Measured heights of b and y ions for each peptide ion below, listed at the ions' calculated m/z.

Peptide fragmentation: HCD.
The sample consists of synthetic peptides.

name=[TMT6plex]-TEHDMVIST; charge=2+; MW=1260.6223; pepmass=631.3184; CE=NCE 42
m/z;intensidad;asignación
104.052;1;M immonium
120.066;1;y1
207.098;1;y2
331.218;1;b1
356.677;100;b4^2+
422.197;7;b5^2+
460.260;12;b2
597.319;3;b3
712.346;17;b4
843.387;4;b5
$$$$

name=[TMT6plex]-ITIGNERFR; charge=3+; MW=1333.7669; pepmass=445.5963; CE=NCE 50
m/z;intensidad;asignación
175.119;58;y1
239.648;6;y3^2+
322.187;42;y2
343.254;100;b1
389.701;2;y6^2+
444.302;67;b2
446.243;4;y7^2+
478.288;3;y3
496.767;2;y8^2+
557.386;4;b3
614.407;6;b4
728.450;2;b5
778.395;3;y6
891.480;2;y7
$$$$

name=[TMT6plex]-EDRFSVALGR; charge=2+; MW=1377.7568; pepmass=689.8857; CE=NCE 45
m/z;intensidad;asignación
175.119;100;y1
232.140;4;y2
359.213;7;b1
416.262;2;y4
432.724;2;b5^2+
453.269;5;y8^2+
474.240;9;b2
482.258;1;b6^2+
510.783;4;y9^2+
515.330;2;y5
517.777;4;b7^2+
574.319;2;b8^2+
602.362;6;y6
630.341;1;b3
749.430;9;y7
864.441;2;b5
963.510;2;b6
1034.547;2;b7
$$$$

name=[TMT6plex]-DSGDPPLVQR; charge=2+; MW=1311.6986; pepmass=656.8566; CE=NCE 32
m/z;intensidad;asignación
175.119;5;y1
345.197;4;b1
432.229;1;b2
489.251;1;b3
604.278;97;b4
701.330;3;b5
709.436;100;y6
911.467;3;b7
968.516;2;y9
1010.536;2;b8
1138.594;1;b9
$$$$

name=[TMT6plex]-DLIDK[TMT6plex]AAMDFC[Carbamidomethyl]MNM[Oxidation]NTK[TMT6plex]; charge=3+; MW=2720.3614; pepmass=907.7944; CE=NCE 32
m/z;intensidad;asignación
345.197;33;b1
376.276;32;y1
458.281;19;b2
477.323;20;y2
522.329;15;b5^2+
557.847;21;b6^2+
571.365;14;b3
591.366;21;y3
593.366;28;b7^2+
658.886;18;b8^2+
686.392;49;b4
716.400;100;b9^2+
738.402;3;y4
789.934;21;b10^2+
852.445;4;y5
869.949;26;b11^2+
935.469;13;b12^2+
983.485;4;y6
992.491;15;b13^2+
1018.496;4;y13^2+
1043.650;6;b5
1114.687;5;b6
1143.516;2;y7
1185.724;7;b7
1290.584;5;y8
1316.765;3;b8
1431.792;10;b9
$$$$

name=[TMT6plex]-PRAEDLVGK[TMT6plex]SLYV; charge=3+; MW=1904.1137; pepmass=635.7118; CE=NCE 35
m/z;intensidad;asignación
118.086;5;y1
242.166;4;b2^2+
281.150;22;y2
342.206;7;b4^2+
399.719;100;b5^2+
448.276;6;y6^2+
456.261;19;b6^2+
505.795;17;b7^2+
534.306;3;b8^2+
683.404;3;b4
712.935;11;b9^2+
756.451;26;b10^2+
798.431;11;b5
812.993;21;b11^2+
894.525;13;b12^2+
895.545;23;y6
911.515;10;b6
994.613;5;y7
1010.583;3;b7
1107.698;10;y8
$$$$

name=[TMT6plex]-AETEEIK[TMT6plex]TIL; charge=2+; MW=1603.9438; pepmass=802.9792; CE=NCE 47
m/z;intensidad;asignación
301.207;97;b1
430.250;93;b2
531.298;35;b3
630.366;7;b7^2+
660.340;73;b4
680.890;2;b8^2+
703.492;10;y4
789.383;100;b5
816.576;4;y5
902.467;19;b6
945.618;2;y6
$$$$